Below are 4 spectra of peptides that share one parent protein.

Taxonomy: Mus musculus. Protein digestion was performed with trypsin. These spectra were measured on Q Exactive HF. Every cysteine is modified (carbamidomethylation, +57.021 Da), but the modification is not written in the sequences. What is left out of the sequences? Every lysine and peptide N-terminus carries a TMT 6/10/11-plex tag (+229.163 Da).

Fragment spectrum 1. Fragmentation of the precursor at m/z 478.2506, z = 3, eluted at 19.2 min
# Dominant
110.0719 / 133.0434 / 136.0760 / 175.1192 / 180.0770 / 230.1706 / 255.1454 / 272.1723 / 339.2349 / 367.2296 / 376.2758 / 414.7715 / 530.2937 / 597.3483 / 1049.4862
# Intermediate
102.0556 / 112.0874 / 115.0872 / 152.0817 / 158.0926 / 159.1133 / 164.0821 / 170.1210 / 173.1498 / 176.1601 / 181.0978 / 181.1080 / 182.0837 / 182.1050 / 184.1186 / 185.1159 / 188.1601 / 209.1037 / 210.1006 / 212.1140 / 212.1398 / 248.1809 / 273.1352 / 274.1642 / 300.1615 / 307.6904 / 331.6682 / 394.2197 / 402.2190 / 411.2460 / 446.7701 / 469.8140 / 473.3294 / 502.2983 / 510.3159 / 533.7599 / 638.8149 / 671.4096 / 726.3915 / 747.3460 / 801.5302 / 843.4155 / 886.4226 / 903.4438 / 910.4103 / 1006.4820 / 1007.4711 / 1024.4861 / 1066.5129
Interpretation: HYCESVRPR
Assignment confidence: 99%
Could also be: none found
Peak annotations: y1+ = 175.1192 | y2+ = 272.1723 | y5++ = 307.6904 | y7+ = 903.4438 | y8+ = 1066.5129 | y8++ = 533.7599 | b1+ = 367.2296 | b1++ = 184.1186 | b2+ = 530.2937 | y1-NH3+ = 158.0926 | y2-NH3+ = 255.1454 | y3-NH3+ = 411.2460 | y4-NH3+ = 510.3159 | y5-NH3+ = 597.3483 | y6-NH3+ = 726.3915 | y7-NH3+ = 886.4226 | y8-NH3+ = 1049.4862 | a1+ = 339.2349 | a2+ = 502.2983 | imm(E) = 102.0556 | imm(H) = 110.0719 | imm(R-NH3) = 112.0874 | imm(C(cam)) = 133.0434 | imm(Y) = 136.0760 | intact tag = 230.1706

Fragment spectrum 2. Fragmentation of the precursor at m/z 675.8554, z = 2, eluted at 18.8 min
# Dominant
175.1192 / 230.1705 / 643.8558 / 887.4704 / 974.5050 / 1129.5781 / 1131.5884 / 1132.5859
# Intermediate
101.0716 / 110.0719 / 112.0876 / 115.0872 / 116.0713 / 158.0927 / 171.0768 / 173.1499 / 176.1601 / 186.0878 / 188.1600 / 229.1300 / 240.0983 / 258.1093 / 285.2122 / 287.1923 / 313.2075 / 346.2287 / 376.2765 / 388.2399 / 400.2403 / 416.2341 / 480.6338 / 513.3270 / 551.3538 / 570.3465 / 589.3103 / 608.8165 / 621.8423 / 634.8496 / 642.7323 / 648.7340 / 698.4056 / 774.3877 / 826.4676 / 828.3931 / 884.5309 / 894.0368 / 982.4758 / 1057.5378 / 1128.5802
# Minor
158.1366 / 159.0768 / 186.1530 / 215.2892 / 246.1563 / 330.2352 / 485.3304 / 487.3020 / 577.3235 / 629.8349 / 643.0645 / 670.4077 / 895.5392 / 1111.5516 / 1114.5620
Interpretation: M[Oxidation]SLGQQQSAR
Assignment confidence: 99%
Could also be: none found
Peak annotations: y1+ = 175.1192 | y2+ = 246.1563 | y5+ = 589.3103 | y7+ = 774.3877 | y8+ = 887.4704 | y9+ = 974.5050 | b3+ = 577.3235 | y1-NH3+ = 158.0927 | y2-NH3+ = 229.1300 | b2-CH4SO+ = 400.2403 | b3-CH4SO+ = 513.3270 | b4-CH4SO+ = 570.3465 | b5-CH4SO+ = 698.4056 | b6-CH4SO+ = 826.4676 | precursor-CH4SO++ = 643.8558 | imm(Q) = 101.0716 | imm(R-NH3) = 112.0876 | intact tag = 230.1705

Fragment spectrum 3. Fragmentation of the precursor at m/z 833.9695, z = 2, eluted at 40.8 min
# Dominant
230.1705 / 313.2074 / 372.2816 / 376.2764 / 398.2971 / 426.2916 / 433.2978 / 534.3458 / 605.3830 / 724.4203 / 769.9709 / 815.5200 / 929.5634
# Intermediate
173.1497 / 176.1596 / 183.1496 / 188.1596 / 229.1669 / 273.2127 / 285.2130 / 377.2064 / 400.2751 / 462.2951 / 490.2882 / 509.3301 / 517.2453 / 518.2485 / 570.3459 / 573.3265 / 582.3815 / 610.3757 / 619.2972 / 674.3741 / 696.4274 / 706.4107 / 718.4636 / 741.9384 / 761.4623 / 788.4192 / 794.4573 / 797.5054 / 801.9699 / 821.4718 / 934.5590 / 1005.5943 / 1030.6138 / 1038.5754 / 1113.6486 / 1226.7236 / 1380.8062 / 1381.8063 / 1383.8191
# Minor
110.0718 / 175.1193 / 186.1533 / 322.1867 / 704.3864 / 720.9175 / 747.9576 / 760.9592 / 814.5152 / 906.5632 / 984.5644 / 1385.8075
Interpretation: M[Oxidation]IM[Oxidation]TNPIATGK
Assignment confidence: 99%
Could also be: none found
Peak annotations: y1+ = 376.2764 | y2+ = 433.2978 | y3+ = 534.3458 | y4+ = 605.3830 | y5+ = 718.4636 | y6+ = 815.5200 | y7+ = 929.5634 | y8+ = 1030.6138 | b1+ = 377.2064 | b2+ = 490.2882 | y6-H2O+ = 797.5054 | y9-CH4SO+ = 1113.6486 | b2-CH4SO+ = 426.2916 | b3-CH4SO+ = 573.3265 | b4-CH4SO+ = 674.3741 | b5-CH4SO+ = 788.4192 | a2+ = 462.2951 | precursor-CH4SO++ = 801.9699 | intact tag = 230.1705

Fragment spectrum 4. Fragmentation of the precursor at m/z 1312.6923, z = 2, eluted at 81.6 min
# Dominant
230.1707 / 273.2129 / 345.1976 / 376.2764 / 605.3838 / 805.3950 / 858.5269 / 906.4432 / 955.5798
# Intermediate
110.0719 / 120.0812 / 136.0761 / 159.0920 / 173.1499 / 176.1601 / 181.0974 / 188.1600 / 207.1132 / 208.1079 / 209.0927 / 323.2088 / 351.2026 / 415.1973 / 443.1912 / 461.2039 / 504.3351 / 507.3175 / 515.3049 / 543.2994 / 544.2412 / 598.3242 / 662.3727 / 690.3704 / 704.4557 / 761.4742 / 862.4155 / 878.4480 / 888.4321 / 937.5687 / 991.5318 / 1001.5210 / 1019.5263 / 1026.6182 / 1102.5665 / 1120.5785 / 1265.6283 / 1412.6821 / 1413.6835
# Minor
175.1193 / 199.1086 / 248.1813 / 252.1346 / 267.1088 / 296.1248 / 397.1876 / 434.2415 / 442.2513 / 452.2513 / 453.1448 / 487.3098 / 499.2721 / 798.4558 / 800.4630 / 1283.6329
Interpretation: DPTFDTITYEWAPPGVTQK
Assignment confidence: 99%
Could also be: none found
Peak annotations: y1+ = 376.2764 | y2+ = 504.3351 | y3+ = 605.3838 | y4+ = 704.4557 | y5+ = 761.4742 | y6+ = 858.5269 | y7+ = 955.5798 | y8+ = 1026.6182 | b1+ = 345.1976 | b2+ = 442.2513 | b3+ = 543.2994 | b4+ = 690.3704 | b5+ = 805.3950 | b6+ = 906.4432 | b7+ = 1019.5263 | b8+ = 1120.5785 | b9+ = 1283.6329 | b10+ = 1412.6821 | y2-NH3+ = 487.3098 | y7-H2O+ = 937.5687 | y10-H2O++ = 662.3727 | b6-H2O+ = 888.4321 | b7-H2O+ = 1001.5210 | b8-H2O+ = 1102.5665 | b9-H2O+ = 1265.6283 | a3+ = 515.3049 | a6+ = 878.4480 | a7+ = 991.5318 | internal PT-H2O = 181.0974 | internal PT = 199.1086 | internal PPG = 252.1346 | internal PPGV = 351.2026 | internal PPGVT = 452.2513 | internal PTFD = 461.2039 | imm(F) = 120.0812 | imm(Y) = 136.0761 | imm(W) = 159.0920 | intact tag = 230.1707 | b10+ isotope = 1413.6835

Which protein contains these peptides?
LIM and cysteine-rich domains protein 1 (Lmcd1, Q8VEE1).

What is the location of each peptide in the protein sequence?
MSLGQQQSAR (15-24), MIMTNPIATGK (99-109), DPTFDTITYEWAPPGVTQK (110-128), HYCESVRPR (299-307).

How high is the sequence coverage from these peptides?
Residue count: 49 covered of 365 total (13%).